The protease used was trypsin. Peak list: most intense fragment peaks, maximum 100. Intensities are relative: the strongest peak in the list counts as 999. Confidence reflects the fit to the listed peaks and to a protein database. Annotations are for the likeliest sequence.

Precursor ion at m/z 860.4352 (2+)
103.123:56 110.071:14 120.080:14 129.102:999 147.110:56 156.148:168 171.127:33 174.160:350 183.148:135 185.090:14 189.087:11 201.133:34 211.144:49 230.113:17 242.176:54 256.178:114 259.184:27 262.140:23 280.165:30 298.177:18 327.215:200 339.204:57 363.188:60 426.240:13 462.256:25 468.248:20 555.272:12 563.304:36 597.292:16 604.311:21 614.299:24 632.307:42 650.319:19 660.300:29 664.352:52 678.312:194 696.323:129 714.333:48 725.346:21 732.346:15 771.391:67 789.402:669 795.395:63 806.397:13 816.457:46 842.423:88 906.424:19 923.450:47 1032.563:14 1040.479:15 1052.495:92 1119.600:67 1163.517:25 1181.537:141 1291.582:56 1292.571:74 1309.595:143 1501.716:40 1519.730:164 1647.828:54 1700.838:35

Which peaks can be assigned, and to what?
y2 +DK 262.140
y3 +T 363.188
y4 +V 462.256
y5 +T 563.304
y6 +T 664.352
y7 +M 795.395
y8 +Q 923.450
y9 +E 1052.495
y10 +E 1181.537
y11 +Q 1309.595
y13 +PI 1519.730
b3 +ISP 298.177
y1-H2O 129.102
y8-NH3 906.424
y10-H2O 1163.517
y11-H2O 1291.582
y11-NH3 1292.571
y13-H2O 1501.716
b3-H2O 280.165
internal PIQ 339.204
internal PIQE 468.248
internal PIQEE 597.292
internal PIQEEQ 725.346

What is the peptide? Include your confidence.
1. ISPIQEEQMTTVTDK (strong)